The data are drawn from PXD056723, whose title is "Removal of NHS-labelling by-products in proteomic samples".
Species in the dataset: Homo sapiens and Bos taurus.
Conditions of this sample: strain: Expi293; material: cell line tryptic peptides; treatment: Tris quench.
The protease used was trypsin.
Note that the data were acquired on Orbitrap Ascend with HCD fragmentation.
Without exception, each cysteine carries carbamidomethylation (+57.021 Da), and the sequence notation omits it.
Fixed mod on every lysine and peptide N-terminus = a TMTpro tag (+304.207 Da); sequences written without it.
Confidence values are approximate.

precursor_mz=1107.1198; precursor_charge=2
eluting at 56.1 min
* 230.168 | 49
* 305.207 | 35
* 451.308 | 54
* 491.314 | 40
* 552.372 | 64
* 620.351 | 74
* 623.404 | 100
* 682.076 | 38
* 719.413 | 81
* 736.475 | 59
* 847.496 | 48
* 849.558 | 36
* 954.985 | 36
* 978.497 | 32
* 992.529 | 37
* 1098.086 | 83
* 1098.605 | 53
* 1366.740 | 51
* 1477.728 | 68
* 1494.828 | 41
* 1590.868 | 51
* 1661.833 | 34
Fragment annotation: 552.372 is y2+, 623.404 is y3+, 736.475 is y4+, 849.558 is y5+, 1494.828 is y11+, 491.314 is b2+, 620.351 is b3+, 719.413 is b4+, 847.496 is b5+, 1590.868 is b12+, 1098.605 is precursor-NH3++
Match: SVEVQGETETIIATK
Match confidence: near certain
Modified residues: only the fixed ones
Molecular formula: C84[13C]14H167N19[15N]4O33
Calculated monoisotopic mass: 2212.2448 Da
Error: -8.9 ppm
Matched intensity: 56%
Bond coverage: 8 of 14
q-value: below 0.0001
Precursor neutral mass: 2212.225 Da
Residues the ladder does not order: S1-V2, G6-T10, T14-K15